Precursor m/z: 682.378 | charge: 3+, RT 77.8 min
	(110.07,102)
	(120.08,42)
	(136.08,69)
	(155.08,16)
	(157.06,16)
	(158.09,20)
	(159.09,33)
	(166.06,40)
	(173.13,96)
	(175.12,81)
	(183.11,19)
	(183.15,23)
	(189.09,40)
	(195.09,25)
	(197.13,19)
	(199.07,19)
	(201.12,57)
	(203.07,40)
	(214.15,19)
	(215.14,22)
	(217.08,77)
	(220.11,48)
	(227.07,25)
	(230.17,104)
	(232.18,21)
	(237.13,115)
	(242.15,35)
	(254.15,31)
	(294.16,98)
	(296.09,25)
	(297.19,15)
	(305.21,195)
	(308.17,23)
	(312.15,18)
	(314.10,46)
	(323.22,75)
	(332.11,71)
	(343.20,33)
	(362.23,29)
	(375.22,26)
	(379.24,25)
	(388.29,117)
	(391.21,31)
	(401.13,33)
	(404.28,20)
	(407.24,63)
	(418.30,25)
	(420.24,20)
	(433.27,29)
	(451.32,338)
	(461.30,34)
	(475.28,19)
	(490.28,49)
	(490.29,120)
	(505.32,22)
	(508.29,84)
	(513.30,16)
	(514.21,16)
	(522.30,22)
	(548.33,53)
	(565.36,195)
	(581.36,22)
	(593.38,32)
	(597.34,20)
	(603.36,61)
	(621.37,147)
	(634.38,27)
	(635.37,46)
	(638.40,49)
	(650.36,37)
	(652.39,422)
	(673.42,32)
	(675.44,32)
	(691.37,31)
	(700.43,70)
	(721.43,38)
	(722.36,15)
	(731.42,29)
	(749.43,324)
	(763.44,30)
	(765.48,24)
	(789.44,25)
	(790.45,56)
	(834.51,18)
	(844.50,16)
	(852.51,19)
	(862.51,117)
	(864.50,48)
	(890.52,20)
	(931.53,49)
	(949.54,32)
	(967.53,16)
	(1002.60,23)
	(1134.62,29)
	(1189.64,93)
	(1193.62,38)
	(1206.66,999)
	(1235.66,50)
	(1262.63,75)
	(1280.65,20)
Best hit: VHGLTLQISEDSLSNK(+304.21)
Estimated confidence: 0.99
Molecular formula: C82[13C]7H150N22[15N]2O30
Share of listed intensity explained: 55%
Organism: Mus musculus
Neutral mass: 2044.112 Da
Assignments: 110.07 -> imm(H), 173.13 -> int IS-CO, 183.11 -> int IS-H2O, 189.09 -> int SE-CO, 195.09 -> int HG, 197.13 -> int LT-H2O, 199.07 -> int SE-H2O, 201.12 -> int IS, 203.07 -> int DS, 214.15 -> int LQ-CO, 215.14 -> int LT, 217.08 -> int SE, 237.13 -> b2, 242.15 -> int LQ, 294.16 -> b3, 305.21 -> whole tag, 308.17 -> int HGL, 314.10 -> int SED-H2O, 332.11 -> int SED, 343.20 -> int TLQ, 375.22 -> b7(2+), 379.24 -> a4, 407.24 -> b4, 451.32 -> y1, 475.28 -> b9(2+), 490.28 -> b5-H2O, 508.29 -> b5, 548.33 -> y2-NH3, 565.36 -> y2, 593.38 -> a6, 603.36 -> b6-H2O, 621.37 -> b6, 634.38 -> y3-H2O, 635.37 -> y3-NH3, 652.39 -> y3, 721.43 -> a7, 731.42 -> b7-H2O, 749.43 -> b7, 765.48 -> y4, 834.51 -> a8, 844.50 -> b8-H2O, 852.51 -> y5, 862.51 -> b8, 931.53 -> b9-H2O, 949.54 -> b9, 967.53 -> y6, 1193.62 -> b11, 1262.63 -> b12-H2O, 1280.65 -> b12

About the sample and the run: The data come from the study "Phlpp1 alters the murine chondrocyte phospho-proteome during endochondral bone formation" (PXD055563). Source organism: Mus musculus. Experimental condition: material: chondrocytes; extract: total protein (unenriched); fraction: 03. The digesting enzyme was trypsin. Recorded on Orbitrap Fusion Lumos.